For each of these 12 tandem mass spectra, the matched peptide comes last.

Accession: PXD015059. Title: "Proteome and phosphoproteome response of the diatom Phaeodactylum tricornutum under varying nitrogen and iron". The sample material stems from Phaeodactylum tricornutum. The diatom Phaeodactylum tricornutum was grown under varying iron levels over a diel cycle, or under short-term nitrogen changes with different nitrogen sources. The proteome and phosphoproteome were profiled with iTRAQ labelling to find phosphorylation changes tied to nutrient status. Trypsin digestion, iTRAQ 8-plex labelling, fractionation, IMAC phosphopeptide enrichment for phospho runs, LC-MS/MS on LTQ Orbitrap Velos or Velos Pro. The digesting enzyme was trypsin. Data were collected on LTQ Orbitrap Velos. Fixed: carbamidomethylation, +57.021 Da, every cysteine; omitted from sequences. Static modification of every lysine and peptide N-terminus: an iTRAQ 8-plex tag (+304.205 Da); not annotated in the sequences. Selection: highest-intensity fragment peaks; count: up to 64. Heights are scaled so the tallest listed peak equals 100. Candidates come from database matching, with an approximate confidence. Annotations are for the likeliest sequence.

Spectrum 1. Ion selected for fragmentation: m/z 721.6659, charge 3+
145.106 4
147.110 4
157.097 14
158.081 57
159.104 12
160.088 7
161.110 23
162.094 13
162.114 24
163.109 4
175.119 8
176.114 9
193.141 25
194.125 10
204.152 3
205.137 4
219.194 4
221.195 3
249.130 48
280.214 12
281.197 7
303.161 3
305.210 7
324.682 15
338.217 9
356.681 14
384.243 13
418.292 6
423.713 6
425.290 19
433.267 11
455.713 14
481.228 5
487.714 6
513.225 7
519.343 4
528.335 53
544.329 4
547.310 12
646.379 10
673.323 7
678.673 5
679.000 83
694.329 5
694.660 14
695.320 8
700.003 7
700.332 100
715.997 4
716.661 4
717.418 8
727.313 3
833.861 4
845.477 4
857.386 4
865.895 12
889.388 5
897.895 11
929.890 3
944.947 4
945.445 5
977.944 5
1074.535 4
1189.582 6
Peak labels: 175.119 y(1), 356.681 y(5) 2+, 487.714 y(7) 2+, 433.267 b(1), 547.310 b(2), 646.379 b(3), 717.418 b(4), 845.477 b(5), 1074.535 b(7), 1189.582 b(8), 384.243 y(3)-H2O, 695.320 y(5)-NH3, 324.682 y(5)-CH4SO 2+, 455.713 y(7)-CH4SO 2+, 700.332 parent-CH4SO 3+, 715.997 parent-NH3 3+, 305.210 tag ion
Rank 1: QNVAQNDDM[+15.9949]DYM[+15.9949]ARR
Estimated confidence: 0.90
PTMs: oxidation on M9 and oxidation on M12 | Formula: C79[13C]7H139N28[15N]O32S2 | Calculated monoisotopic mass: 2161.9788 Da | Intensity explained: 30% | Backbone bonds with an ion: 9 of 14 | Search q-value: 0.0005 | Neutral mass: 2161.976 Da | Order taken from the database: N6-D7, M9-D10, Y11-R14

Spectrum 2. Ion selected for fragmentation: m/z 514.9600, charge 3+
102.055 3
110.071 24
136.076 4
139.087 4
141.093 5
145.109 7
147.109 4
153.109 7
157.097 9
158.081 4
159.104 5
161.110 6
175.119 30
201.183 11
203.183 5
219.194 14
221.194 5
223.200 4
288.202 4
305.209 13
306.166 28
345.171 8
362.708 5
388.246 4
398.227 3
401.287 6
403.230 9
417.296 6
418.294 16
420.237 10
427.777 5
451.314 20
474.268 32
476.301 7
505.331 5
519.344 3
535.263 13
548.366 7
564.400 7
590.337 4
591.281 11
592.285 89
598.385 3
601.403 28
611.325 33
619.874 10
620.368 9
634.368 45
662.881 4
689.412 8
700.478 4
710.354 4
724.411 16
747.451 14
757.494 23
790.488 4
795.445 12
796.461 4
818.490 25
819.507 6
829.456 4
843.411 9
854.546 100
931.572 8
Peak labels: 175.119 y(1), 288.202 y(2), 401.287 y(3), 601.403 y(5), 700.478 y(6), 757.494 y(7), 854.546 y(8), 427.777 y(8) 2+, 476.301 y(9) 2+, 420.237 b(1), 535.263 b(2), 592.285 b(3), 843.411 b(6)
Rank 1: DDGPPGVSLLIR
Estimated confidence: 0.99
PTMs: only the fixed ones | Formula: C61[13C]7H115N18[15N]O21 | Calculated monoisotopic mass: 1541.8720 Da | Intensity explained: 39% | Backbone bonds with an ion: 10 of 11 | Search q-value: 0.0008 | Taxon: Phaeodactylum tricornutum | Neutral mass: 1541.858 Da | Order taken from the database: S8-L9

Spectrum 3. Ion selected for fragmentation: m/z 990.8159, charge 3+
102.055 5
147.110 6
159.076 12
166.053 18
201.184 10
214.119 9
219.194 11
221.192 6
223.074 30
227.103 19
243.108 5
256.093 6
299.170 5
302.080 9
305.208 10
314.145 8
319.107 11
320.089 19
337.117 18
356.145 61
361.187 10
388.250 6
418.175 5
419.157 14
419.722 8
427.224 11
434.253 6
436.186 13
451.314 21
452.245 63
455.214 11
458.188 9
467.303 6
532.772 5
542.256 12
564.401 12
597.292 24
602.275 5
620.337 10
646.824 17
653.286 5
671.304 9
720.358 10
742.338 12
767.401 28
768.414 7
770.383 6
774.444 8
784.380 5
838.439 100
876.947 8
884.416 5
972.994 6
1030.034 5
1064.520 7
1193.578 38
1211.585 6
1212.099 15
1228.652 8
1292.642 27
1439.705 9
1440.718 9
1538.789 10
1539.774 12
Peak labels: 166.053 y(1), 223.074 y(2), 337.117 y(3), 436.186 y(4), 784.380 y(21) 3+, 452.245 b(1), 620.337 b(3), 767.401 b(4), 838.439 b(5), 1064.520 b(7), 1193.578 b(8), 1292.642 b(9), 1439.705 b(10), 1538.789 b(11), 159.076 y(2)-CH4SO, 319.107 y(3)-H2O, 320.089 y(3)-NH3, 418.175 y(4)-H2O, 419.157 y(4)-NH3, 774.444 b(5)-CH4SO, 1228.652 b(9)-CH4SO, 214.119 VN internal, 227.103 PE internal, 243.108 QN internal, 299.170 NAI internal, 314.145 QNA internal, 356.145 PEE internal, 361.187 FVN internal, 455.214 PEEV internal, 458.188 NVED internal, 102.055 immonium E, 1440.718 b(10) M+1
Rank 1: M[+15.9949]PAFAPEEVFVNVEDIQNAIVNGM[+15.9949]
Estimated confidence: 0.99
PTMs: oxidation on M1 and oxidation on M24 | Formula: C124[13C]7H204N31[15N]O42S2 | Calculated monoisotopic mass: 2969.4458 Da | Intensity explained: 67% | Backbone bonds with an ion: 13 of 23 | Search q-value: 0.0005 | Taxon: Phaeodactylum tricornutum | Neutral mass: 2969.426 Da | Order taken from the database: P2-A3, P6-E7, N12-I20

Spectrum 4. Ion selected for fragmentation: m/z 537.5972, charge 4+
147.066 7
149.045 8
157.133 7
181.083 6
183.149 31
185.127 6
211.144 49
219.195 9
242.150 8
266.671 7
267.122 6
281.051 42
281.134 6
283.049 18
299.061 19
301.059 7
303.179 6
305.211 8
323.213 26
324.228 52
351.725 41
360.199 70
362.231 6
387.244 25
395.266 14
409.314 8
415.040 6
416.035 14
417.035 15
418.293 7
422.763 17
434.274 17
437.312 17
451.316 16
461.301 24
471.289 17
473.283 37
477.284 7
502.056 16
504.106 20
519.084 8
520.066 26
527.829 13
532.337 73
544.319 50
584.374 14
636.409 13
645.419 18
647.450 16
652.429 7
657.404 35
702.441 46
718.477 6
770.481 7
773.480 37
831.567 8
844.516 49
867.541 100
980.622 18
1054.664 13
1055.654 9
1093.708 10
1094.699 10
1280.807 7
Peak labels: 303.179 y(3), 360.199 y(4), 473.283 y(5), 544.319 y(6), 657.404 y(7), 770.481 y(8), 867.541 y(9), 434.274 y(9) 2+, 980.622 y(10), 1093.708 y(11), 652.429 y(13) 2+, 362.231 b(1), 461.301 b(2), 532.337 b(3), 645.419 b(4), 702.441 b(5), 773.480 b(6), 844.516 b(7), 1054.664 b(9), 1280.807 b(11), 157.133 AL-CO internal, 183.149 PL-CO internal, 185.127 AL internal, 211.144 PL internal, 242.150 ALG internal, 324.228 PLL internal, 395.266 APLL internal, 437.312 PLLL internal, 647.450 PLLLPL internal, 305.211 tag ion
Rank 1: GVALGAAPLLLPLLALGAGR
Estimated confidence: 0.99
PTMs: only the fixed ones | Formula: C93[13C]7H175N26[15N]O24 | Calculated monoisotopic mass: 2146.3508 Da | Intensity explained: 64% | Backbone bonds with an ion: 16 of 19 | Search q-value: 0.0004 | Taxon: Phaeodactylum tricornutum | Neutral mass: 2146.360 Da | Order taken from the database: P8-L9, A18-R20

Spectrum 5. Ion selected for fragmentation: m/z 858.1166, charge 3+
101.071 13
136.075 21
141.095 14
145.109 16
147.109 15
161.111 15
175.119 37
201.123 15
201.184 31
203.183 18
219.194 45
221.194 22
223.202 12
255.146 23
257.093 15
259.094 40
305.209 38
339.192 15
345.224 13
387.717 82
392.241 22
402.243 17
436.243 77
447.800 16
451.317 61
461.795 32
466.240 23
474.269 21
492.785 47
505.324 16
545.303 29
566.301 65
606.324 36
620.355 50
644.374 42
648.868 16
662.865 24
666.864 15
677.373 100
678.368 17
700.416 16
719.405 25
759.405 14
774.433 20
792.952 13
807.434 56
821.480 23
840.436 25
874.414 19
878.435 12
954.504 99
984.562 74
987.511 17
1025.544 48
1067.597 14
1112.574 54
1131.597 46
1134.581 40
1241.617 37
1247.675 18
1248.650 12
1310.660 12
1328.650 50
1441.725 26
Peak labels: 175.119 y(1), 345.224 y(3), 474.269 y(4), 545.303 y(5), 644.374 y(6), 807.434 y(7), 954.504 y(8), 1025.544 y(9), 1112.574 y(10), 1241.617 y(11), 1328.650 y(12), 1441.725 y(13), 392.241 b(1), 505.324 b(2), 620.355 b(3), 677.373 b(4), 774.433 b(5), 984.562 b(7), 1131.597 b(8), 1310.660 y(12)-H2O, 1067.597 b(8)-CH4SO, 201.123 LS internal, 136.075 immonium Y
Rank 1: SIDGPPLM[+15.9949]LSESAFYVAEAVR
Estimated confidence: 0.99
PTMs: oxidation on M8 | Formula: C108[13C]7H182N27[15N]O36S | Calculated monoisotopic mass: 2571.3197 Da | Intensity explained: 45% | Backbone bonds with an ion: 18 of 20 | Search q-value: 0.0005 | Taxon: Phaeodactylum tricornutum | Neutral mass: 2571.328 Da | Order taken from the database: P6-L7, A19-V20

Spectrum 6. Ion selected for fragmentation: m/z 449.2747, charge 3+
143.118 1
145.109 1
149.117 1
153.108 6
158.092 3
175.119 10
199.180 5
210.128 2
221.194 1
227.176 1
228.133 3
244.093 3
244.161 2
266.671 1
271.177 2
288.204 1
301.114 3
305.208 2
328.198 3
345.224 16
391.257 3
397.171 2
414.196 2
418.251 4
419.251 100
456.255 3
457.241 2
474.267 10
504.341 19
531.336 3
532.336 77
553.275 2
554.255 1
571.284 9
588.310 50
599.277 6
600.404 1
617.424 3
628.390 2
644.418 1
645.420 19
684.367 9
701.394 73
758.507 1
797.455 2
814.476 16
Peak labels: 175.119 y(1), 288.204 y(2), 345.224 y(3), 474.267 y(4), 588.310 y(5), 701.394 y(6), 814.476 y(7), 419.251 b(1), 532.336 b(2), 645.420 b(3), 758.507 b(4), 158.092 y(1)-NH3, 271.177 y(2)-NH3, 328.198 y(3)-NH3, 456.255 y(4)-H2O, 457.241 y(4)-NH3, 571.284 y(5)-NH3, 684.367 y(6)-NH3, 797.455 y(7)-NH3, 628.390 b(3)-NH3, 391.257 a(1), 504.341 a(2), 617.424 a(3), 199.180 IL-CO internal, 227.176 IL internal, 228.133 LN internal, 244.093 NE internal, 301.114 NEG internal, 414.196 LNEG internal
Rank 1: NILLNEGIR
Estimated confidence: 0.99
PTMs: only the fixed ones | Formula: C52[13C]7H104N17[15N]O17 | Calculated monoisotopic mass: 1344.8032 Da | Intensity explained: 92% | Backbone bonds with an ion: 8 of 8 | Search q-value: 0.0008 | Taxon: Phaeodactylum tricornutum | Neutral mass: 1344.802 Da | Order taken from the database: none

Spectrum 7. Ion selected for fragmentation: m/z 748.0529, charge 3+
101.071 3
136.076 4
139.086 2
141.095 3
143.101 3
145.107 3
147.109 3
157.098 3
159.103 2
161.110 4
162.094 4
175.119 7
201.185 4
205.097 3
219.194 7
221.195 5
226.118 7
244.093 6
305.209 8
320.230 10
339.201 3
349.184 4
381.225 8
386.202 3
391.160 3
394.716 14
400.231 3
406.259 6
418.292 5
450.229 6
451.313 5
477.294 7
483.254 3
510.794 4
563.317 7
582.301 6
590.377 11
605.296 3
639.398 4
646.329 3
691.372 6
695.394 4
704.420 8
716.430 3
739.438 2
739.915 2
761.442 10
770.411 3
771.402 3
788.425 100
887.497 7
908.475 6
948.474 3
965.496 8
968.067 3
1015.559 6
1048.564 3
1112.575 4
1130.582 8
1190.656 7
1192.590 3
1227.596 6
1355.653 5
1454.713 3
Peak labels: 175.119 y(1), 349.184 y(3), 450.229 y(4), 563.317 y(5), 691.372 y(6), 788.425 y(7), 394.716 y(7) 2+, 887.497 y(8), 1015.559 y(9), 1130.582 y(10), 406.259 b(1), 477.294 b(2), 590.377 b(3), 704.420 b(4), 761.442 b(5), 908.475 b(6), 965.496 b(7), 1112.575 b(8), 1227.596 b(9), 1355.653 b(10), 1454.713 b(11), 770.411 y(7)-H2O, 771.402 y(7)-NH3, 386.202 y(7)-NH3 2+, 948.474 b(7)-NH3, 1048.564 b(8)-CH4SO, 205.097 GF internal, 226.118 PQ internal, 244.093 DQ internal, 339.201 PQL internal, 391.160 FDQ internal, 101.071 immonium Q
Rank 1: TALNGM[+15.9949]GFDQVPQLTSSR
Estimated confidence: 0.99
PTMs: oxidation on M6 | Formula: C88[13C]7H156N27[15N]O32S | Calculated monoisotopic mass: 2241.1366 Da | Intensity explained: 68% | Backbone bonds with an ion: 16 of 17 | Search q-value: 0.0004 | Taxon: Phaeodactylum tricornutum | Neutral mass: 2241.137 Da | Order taken from the database: none

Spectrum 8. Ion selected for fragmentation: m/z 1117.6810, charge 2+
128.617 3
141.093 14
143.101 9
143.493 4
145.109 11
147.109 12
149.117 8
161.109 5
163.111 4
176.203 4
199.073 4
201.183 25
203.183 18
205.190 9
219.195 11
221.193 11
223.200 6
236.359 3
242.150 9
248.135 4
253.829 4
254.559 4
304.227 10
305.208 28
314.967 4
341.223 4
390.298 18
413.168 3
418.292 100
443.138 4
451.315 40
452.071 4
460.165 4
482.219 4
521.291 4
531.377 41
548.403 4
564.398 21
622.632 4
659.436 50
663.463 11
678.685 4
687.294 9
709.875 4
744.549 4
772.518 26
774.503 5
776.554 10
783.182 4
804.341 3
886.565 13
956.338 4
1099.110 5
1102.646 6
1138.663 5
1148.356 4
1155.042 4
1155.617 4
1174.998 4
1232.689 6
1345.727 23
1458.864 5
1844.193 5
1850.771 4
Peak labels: 451.315 y(1), 564.398 y(2), 663.463 y(3), 776.554 y(4), 418.292 b(1), 531.377 b(2), 659.436 b(3), 772.518 b(4), 886.565 b(5), 1102.646 b(7), 1345.727 b(9), 390.298 a(1), 242.150 IQ internal, 460.165 NSEE internal, 305.208 tag ion
Rank 1: IIQINSEENILVIK
Estimated confidence: 0.99
PTMs: only the fixed ones | Formula: C87[13C]14H176N24[15N]2O29 | Calculated monoisotopic mass: 2233.3507 Da | Intensity explained: 57% | Backbone bonds with an ion: 11 of 13 | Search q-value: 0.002 | Taxon: Phaeodactylum tricornutum | Neutral mass: 2233.347 Da | Order taken from the database: S6-E7, E8-N9

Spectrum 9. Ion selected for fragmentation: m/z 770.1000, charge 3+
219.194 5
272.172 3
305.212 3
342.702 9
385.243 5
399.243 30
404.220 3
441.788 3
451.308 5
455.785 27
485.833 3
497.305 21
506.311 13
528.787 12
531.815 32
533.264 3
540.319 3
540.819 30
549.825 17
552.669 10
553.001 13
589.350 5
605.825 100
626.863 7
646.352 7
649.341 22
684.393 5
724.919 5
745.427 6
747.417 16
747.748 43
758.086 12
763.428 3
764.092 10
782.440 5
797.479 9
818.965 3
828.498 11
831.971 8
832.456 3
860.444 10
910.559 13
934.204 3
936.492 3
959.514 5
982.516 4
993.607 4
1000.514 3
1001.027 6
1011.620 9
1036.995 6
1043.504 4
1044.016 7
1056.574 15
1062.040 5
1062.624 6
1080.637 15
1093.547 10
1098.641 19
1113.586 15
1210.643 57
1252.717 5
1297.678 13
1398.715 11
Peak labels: 404.220 y(3), 533.264 y(4), 646.352 y(5), 745.427 y(6), 860.444 y(7), 959.514 y(8), 1056.574 y(9), 528.787 y(9) 2+, 1113.586 y(10), 1210.643 y(11), 605.825 y(11) 2+, 1297.678 y(12), 649.341 y(12) 2+, 1398.715 y(13), 684.393 b(3), 342.702 b(3) 2+, 797.479 b(4), 399.243 b(4) 2+, 910.559 b(5), 455.785 b(5) 2+, 1011.620 b(6), 506.311 b(6) 2+, 1098.641 b(7), 549.825 b(7) 2+, 1252.717 b(9), 626.863 b(9) 2+, 724.919 b(11) 2+, 782.440 b(12) 2+, 831.971 b(13) 2+, 993.607 b(6)-H2O, 497.305 b(6)-H2O 2+, 1080.637 b(7)-H2O, 540.819 b(7)-H2O 2+, 589.350 b(8)-H2O 2+, 764.092 parent-H2O 3+, 305.212 tag ion
Rank 1: HELILTSPGPVDVLETQR
Estimated confidence: 0.99
PTMs: only the fixed ones | Formula: C95[13C]7H170N27[15N]O32 | Calculated monoisotopic mass: 2307.2741 Da | Intensity explained: 70% | Backbone bonds with an ion: 13 of 17 | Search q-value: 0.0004 | Taxon: Phaeodactylum tricornutum | Neutral mass: 2307.278 Da | Order taken from the database: H1-L3, T16-R18

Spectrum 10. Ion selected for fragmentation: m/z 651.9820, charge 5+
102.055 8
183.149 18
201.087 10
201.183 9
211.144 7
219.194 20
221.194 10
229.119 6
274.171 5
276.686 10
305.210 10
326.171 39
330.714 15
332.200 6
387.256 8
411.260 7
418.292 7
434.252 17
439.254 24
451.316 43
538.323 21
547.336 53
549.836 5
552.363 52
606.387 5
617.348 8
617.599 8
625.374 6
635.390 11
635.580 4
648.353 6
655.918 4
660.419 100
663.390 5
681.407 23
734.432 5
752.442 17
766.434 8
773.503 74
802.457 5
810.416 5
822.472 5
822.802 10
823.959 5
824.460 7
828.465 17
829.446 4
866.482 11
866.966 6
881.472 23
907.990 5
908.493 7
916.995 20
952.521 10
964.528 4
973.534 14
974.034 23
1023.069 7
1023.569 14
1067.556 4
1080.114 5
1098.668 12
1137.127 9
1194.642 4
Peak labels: 451.316 y(1), 552.363 y(2), 276.686 y(2) 2+, 681.407 y(3), 752.442 y(4), 952.521 y(6), 1067.556 y(7), 823.959 y(9) 2+, 916.995 y(11) 2+, 973.534 y(12) 2+, 1023.069 y(13) 2+, 1137.127 y(15) 2+, 828.465 y(17) 3+, 434.252 b(1), 547.336 b(2), 660.419 b(3), 773.503 b(4), 1098.668 b(7), 663.390 y(3)-H2O, 332.200 y(3)-H2O 2+, 734.432 y(4)-H2O, 907.990 y(11)-H2O 2+, 964.528 y(12)-H2O 2+, 183.149 LP-CO internal, 201.087 AE internal, 211.144 LP internal, 229.119 ID internal, 326.171 PID internal, 439.254 LPID internal, 538.323 PIDIV internal, 766.434 ADKF internal, 102.055 immonium E, 305.210 tag ion, 824.460 y(9) 2+ M+1, 908.493 y(11)-H2O 2+ M+1, 974.034 y(12) 2+ M+1, 1023.569 y(13) 2+ M+1
Rank 1: EILLPIDIVIADKFDAEAETK
Estimated confidence: 0.99
PTMs: only the fixed ones | Formula: C128[13C]21H247N32[15N]3O44 | Calculated monoisotopic mass: 3254.8782 Da | Intensity explained: 77% | Backbone bonds with an ion: 16 of 20 | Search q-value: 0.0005 | Taxon: Phaeodactylum tricornutum | Neutral mass: 3254.874 Da | Order taken from the database: P5-I6, A11-D12, K13-F14, A16-E17

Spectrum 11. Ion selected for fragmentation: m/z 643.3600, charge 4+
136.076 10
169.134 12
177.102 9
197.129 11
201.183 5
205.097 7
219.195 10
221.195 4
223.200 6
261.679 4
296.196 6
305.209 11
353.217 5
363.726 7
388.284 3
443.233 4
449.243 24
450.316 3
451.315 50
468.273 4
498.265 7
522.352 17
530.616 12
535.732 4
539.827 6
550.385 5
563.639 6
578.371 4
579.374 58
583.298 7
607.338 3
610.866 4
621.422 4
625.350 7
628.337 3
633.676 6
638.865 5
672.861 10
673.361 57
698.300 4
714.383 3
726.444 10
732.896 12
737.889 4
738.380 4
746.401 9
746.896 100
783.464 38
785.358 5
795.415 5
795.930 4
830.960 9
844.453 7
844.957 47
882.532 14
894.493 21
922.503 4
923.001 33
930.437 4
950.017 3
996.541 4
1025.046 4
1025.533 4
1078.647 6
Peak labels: 451.315 y(1), 522.352 y(2), 261.679 y(2) 2+, 579.374 y(3), 726.444 y(4), 363.726 y(4) 2+, 783.464 y(5), 882.532 y(6), 1078.647 y(8), 539.827 y(8) 2+, 468.273 b(1), 583.298 b(2), 785.358 b(4), 673.361 b(6) 2+, 746.896 b(7) 2+, 795.415 b(8) 2+, 844.957 b(9) 2+, 894.493 b(10) 2+, 923.001 b(11) 2+, 996.541 b(12) 2+, 1025.046 b(13) 2+, 737.889 b(7)-H2O 2+, 738.380 b(7)-NH3 2+, 638.865 parent-H2O 4+, 169.134 PV-CO internal, 177.102 GF-CO internal, 197.129 PV internal, 205.097 GF internal, 296.196 PVV internal, 353.217 PVVG internal, 136.076 immonium Y, 305.209 tag ion
Rank 1: YDSDQKFPVVGFGAK
Estimated confidence: 0.99
PTMs: only the fixed ones | Formula: C98[13C]21H184N27[15N]3O32 | Calculated monoisotopic mass: 2569.4309 Da | Intensity explained: 75% | Backbone bonds with an ion: 12 of 14 | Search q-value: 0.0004 | Neutral mass: 2569.411 Da | Order taken from the database: S3-D4, Q5-K6

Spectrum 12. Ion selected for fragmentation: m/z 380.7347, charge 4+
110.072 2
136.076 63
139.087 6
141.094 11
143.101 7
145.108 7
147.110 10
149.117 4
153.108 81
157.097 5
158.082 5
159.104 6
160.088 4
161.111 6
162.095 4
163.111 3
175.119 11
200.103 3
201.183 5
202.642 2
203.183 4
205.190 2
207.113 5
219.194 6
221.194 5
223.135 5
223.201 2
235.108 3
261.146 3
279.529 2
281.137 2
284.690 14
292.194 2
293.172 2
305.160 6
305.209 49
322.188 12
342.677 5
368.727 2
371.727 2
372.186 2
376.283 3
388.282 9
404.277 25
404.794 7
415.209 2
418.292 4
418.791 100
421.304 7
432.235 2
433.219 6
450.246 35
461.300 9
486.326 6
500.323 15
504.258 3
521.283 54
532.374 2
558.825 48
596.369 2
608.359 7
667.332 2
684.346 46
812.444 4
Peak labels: 175.119 y(1), 322.188 y(2), 450.246 y(3), 521.283 y(4), 261.146 y(4) 2+, 684.346 y(5), 342.677 y(5) 2+, 558.825 y(6) 2+, 404.277 b(1), 418.791 b(2) 2+, 500.323 b(3) 2+, 305.160 y(2)-NH3, 432.235 y(3)-H2O, 433.219 y(3)-NH3, 504.258 y(4)-NH3, 376.283 a(1), 200.103 AQ internal, 207.113 YA-CO internal, 235.108 YA internal, 596.369 KY internal, 136.076 immonium Y
Rank 1: VKYAQFR
Estimated confidence: 0.99
PTMs: only the fixed ones | Formula: C57[13C]14H114N18[15N]2O16 | Calculated monoisotopic mass: 1518.9132 Da | Intensity explained: 58% | Backbone bonds with an ion: 6 of 6 | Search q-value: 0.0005 | Taxon: Phaeodactylum tricornutum | Neutral mass: 1518.910 Da | Order taken from the database: none